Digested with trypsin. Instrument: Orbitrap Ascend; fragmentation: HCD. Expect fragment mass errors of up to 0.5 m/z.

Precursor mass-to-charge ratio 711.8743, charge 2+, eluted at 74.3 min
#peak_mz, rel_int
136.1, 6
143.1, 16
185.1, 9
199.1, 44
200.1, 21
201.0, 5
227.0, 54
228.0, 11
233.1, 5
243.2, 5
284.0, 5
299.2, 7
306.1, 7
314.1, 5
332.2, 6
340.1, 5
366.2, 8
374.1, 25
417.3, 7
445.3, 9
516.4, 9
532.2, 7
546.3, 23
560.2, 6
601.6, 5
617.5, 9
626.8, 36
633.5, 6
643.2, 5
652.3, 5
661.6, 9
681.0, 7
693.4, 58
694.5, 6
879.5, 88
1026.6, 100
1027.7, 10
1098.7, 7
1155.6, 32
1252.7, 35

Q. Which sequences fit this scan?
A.
1. GIPEFWFTIFR[Label:13C(6)15N(4)] (confident)

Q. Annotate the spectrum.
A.
mz,ion
185.1,y1
332.2,y2
445.3,y3
546.3,y4
693.4,y5
879.5,y6
1026.6,y7
1155.6,y8
1252.7,y9
626.8,y9++
143.1,a2
516.4,a5
694.5,y5 M+1
1027.7,y7 M+1

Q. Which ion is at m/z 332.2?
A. Identity of m/z 332.2: y2 - the last 2 residues (FR), charge 1+.

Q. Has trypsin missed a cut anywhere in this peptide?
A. None.